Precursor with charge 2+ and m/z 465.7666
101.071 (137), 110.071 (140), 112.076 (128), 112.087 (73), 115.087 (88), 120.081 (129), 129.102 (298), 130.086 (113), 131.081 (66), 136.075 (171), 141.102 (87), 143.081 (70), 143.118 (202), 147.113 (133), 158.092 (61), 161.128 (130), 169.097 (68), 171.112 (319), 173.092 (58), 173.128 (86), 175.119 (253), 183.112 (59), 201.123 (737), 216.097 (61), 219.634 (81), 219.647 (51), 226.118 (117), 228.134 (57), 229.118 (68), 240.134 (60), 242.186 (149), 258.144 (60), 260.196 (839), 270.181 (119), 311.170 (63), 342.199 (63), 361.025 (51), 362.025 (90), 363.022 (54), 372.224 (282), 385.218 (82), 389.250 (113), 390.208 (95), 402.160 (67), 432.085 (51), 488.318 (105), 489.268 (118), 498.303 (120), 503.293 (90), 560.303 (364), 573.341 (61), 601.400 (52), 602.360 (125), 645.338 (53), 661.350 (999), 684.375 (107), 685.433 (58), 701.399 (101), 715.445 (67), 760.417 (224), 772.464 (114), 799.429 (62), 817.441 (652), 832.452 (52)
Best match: unassigned

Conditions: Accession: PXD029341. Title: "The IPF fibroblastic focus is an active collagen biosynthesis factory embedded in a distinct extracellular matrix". The origin of the sample is Homo sapiens. Conditions of this sample: material: lung tissue, laser capture microdissected; clinical group: non-fibrotic control. Protease for the digest: trypsin. Precursors were fragmented using HCD; instrument: Q Exactive HF.